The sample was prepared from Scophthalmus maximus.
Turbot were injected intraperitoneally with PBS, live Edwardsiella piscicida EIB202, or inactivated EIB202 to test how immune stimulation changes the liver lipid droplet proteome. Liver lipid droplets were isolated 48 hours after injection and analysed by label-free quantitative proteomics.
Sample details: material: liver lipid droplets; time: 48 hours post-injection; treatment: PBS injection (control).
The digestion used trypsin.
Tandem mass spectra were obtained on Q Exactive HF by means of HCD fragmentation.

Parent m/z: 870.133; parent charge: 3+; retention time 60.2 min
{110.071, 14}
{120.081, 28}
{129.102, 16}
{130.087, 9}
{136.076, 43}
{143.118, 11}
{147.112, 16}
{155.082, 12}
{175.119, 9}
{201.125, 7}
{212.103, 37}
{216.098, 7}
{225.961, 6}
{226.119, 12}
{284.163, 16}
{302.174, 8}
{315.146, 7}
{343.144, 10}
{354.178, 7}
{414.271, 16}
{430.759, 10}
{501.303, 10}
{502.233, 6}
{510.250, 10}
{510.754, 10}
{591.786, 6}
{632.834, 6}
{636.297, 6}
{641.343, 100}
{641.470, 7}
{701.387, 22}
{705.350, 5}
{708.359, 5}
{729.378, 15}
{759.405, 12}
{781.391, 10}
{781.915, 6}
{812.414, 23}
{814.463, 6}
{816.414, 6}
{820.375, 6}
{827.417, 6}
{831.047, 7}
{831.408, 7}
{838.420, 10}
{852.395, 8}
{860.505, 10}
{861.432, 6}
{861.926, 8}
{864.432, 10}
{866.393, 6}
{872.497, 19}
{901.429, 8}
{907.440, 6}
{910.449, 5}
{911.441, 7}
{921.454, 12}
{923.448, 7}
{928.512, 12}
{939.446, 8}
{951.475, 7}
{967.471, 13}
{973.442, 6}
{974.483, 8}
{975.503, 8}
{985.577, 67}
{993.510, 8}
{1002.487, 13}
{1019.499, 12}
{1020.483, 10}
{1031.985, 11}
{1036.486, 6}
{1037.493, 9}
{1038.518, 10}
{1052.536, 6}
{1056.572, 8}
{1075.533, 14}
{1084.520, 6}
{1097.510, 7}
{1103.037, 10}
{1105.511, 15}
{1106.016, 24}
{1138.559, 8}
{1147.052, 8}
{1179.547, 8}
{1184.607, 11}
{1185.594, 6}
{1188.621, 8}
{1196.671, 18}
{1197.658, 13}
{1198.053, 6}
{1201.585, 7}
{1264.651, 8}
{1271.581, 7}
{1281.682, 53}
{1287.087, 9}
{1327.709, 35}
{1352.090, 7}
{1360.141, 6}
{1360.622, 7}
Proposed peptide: KGPYDVVLLPGGMPGAQNLAESPAVK
How sure: confident, 99%
Elemental formula: C117H190N30O35S
Calculated monoisotopic mass: 2607.3731 Da
Explained intensity: 46%
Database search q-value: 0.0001
Taxon: Scophthalmus maximus
Precursor neutral mass: 2607.377 Da
Ions assigned:
641.343 y(13)^2
985.577 b(9)
1281.682 y(13)
136.076 imm(Y)
212.103 int(PGG)
1327.709 b(13)
812.414 y(17)^2
701.387 y(7)
872.497 b(8)
1196.671 b(12)
147.112 y(1)
414.271 y(4)
129.102 y(1)-H2O
759.405 b(7)
928.512 y(9)
226.119 int(PGA)
343.144 int(PGGM)
501.303 y(5)
130.087 y(1)-NH3
1056.572 y(10)
1264.651 y(13)-NH3
354.178 int(PGAQ)
632.834 y(13)-NH3^2
814.463 y(8)